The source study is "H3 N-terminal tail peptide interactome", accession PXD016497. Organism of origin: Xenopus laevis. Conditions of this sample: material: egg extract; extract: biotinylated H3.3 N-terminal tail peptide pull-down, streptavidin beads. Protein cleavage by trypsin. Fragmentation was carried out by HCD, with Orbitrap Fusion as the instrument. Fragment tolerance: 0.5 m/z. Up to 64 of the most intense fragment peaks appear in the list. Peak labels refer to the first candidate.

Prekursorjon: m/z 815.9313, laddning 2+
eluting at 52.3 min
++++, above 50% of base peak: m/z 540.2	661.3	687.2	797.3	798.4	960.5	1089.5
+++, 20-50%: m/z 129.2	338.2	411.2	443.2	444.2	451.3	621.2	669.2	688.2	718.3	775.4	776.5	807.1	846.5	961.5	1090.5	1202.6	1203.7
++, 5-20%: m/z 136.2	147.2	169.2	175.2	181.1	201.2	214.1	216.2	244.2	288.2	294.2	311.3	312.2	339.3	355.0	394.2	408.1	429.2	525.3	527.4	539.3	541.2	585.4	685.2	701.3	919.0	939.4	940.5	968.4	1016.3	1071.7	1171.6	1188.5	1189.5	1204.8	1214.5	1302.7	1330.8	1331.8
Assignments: 1089.5 = y9, 960.5 = y8, 661.3 = y5, 1090.5 = y9 M+1, 1202.6 = y10, 338.2 = y2, 129.2 = a2, 846.5 = y7, 1203.7 = y10 M+1, 451.3 = y3, 775.4 = y6, 411.2 = b5-H2O, 961.5 = y8 M+1, 807.1 = p-H2O^2, 175.2 = y1, 429.2 = b5, 136.2 = Y immonium, 214.1 = b3, 525.3 = b6-NH3, 1330.8 = y11, 1331.8 = y11 M+1
Rank 1: VGGSQLENANPLIYR - confident
Modifications: none | Cleavages seen: 11 of 14 | Precursor neutral mass: 1629.848 Da | Order taken from the database: V1-G3, P11-L12